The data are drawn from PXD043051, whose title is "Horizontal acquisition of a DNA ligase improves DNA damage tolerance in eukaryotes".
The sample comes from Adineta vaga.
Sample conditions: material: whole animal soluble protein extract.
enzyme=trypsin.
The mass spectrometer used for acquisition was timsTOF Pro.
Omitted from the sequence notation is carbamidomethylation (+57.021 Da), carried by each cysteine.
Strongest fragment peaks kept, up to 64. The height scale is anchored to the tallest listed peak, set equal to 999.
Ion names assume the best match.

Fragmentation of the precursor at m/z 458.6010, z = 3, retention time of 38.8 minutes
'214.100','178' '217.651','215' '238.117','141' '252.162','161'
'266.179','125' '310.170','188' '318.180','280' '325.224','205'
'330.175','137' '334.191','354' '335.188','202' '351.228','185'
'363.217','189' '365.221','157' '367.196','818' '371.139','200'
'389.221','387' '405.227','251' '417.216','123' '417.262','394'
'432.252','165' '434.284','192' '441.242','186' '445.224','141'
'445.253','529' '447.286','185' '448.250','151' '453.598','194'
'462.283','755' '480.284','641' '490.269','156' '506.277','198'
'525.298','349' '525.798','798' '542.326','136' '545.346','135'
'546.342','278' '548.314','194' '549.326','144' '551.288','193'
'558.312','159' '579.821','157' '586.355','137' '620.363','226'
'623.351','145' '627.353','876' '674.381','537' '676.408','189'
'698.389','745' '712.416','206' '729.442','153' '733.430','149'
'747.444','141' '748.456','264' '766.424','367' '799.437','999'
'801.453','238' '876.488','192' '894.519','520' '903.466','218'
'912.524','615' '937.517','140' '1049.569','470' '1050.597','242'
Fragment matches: 310.17 y2, 318.18 FIG internal, 325.22 b3, 365.22 b7-H2O²⁺, 367.20 y3, 389.22 AFIG internal, 445.25 b4-NH3, 448.25 y8-NH3²⁺, 462.28 b4, 480.28 y4, 525.30 y9²⁺, 623.35 y11²⁺, 627.35 y5, 676.41 b6, 698.39 y6, 729.44 b7-H2O, 747.44 b7, 799.44 y7, 894.52 b8, 912.52 y8, 1049.57 y9
Sequence: KPVHLTAFIGYK
Probability correct: 50%
Not ruled out: KPVHLTAFLGYK 50%
Measured neutral mass: 1372.781 Da